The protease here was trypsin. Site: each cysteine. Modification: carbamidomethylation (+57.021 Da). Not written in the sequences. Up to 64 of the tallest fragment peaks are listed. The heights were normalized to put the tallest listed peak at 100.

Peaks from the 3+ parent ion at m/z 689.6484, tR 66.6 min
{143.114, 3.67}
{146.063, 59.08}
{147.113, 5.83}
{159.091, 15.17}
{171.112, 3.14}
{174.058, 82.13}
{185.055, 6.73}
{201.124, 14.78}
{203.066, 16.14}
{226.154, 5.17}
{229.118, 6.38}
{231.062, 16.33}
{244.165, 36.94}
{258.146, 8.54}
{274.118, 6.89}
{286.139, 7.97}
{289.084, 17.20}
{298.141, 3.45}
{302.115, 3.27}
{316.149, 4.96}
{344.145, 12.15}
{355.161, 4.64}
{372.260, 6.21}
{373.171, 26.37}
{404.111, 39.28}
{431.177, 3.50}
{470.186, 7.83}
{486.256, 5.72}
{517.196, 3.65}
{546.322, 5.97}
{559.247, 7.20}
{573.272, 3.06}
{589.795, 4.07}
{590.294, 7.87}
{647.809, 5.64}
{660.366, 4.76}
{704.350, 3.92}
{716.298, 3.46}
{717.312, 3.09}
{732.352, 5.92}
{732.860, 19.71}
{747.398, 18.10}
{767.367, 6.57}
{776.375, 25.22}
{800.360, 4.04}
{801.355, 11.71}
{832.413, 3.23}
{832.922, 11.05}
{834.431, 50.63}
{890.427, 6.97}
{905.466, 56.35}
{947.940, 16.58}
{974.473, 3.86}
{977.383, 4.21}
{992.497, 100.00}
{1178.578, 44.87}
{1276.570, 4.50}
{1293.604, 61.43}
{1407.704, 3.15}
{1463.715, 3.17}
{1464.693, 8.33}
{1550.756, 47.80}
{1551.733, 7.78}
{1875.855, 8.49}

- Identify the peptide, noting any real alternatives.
  [Acetyl]-MDDLSGLDWSASSNSSKPK
Confidence: 99%

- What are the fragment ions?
  146.063 is a1 | 147.113 is y1 | 159.091 is immonium W | 171.112 is GL internal | 174.058 is b1 | 201.124 is LS internal | 203.066 is DD-CO internal | 226.154 is y2-H2O | 229.118 is DL internal | 231.062 is DD internal | 244.165 is y2 | 258.146 is LSG internal | 274.118 is WS internal | 286.139 is GLD internal | 289.084 is b2 | 298.141 is DLS-H2O internal | 302.115 is DW internal | 316.149 is DLS internal | 344.145 is DDL internal | 372.260 is y3 | 373.171 is DLSG internal | 404.111 is b3 | 431.177 is DDLS internal | 517.196 is b4 | 546.322 is y5 | 589.795 is y11++ | 660.366 is y6 | 732.352 is y14++ | 747.398 is y7 | 767.367 is y15-NH3++ | 832.413 is y16++ | 834.431 is y8 | 905.466 is y9 | 992.497 is y10 | 1178.578 is y11 | 1276.570 is y12-NH3 | 1293.604 is y12 | 1463.715 is y14 | 1875.855 is y18-H2O

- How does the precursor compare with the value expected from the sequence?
  The mass error is -1.4 ppm, as the calculated m/z is 689.6494.

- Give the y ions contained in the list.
  y1, y2, y3, y5, y6, y7, y8, y9, y10, y11, y12, y14 and y16.